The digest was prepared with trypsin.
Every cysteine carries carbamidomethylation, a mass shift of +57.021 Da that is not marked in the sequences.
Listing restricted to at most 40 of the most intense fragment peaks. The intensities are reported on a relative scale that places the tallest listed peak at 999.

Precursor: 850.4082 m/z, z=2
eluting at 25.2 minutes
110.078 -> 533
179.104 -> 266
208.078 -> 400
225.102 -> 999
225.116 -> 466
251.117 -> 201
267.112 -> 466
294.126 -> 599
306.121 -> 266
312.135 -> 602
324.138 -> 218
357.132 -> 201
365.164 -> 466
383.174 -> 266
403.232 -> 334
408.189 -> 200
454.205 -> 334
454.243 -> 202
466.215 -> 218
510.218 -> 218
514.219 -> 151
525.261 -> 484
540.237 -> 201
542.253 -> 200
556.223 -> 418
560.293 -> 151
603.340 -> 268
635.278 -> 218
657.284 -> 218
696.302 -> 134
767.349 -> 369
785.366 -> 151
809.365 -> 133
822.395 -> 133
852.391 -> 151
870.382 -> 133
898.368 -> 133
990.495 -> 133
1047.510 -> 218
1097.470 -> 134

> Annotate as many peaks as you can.
y4 at 403.23, y6 +SL at 603.34, y10 at 990.50, y11 +G at 1047.51, b2 +SH at 225.10, b3 +S at 312.14, b4 +A at 383.17, b5 +A at 454.21, b9 at 767.35, b10 +M at 898.37, b12 +QA at 1097.47, b4-H2O at 365.16, b7-H2O at 635.28, b12-H2O^2 at 540.24

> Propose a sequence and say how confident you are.
SHSAAAQGGMQASLANAK
Reliability: 0.99
Lower-ranked matches: -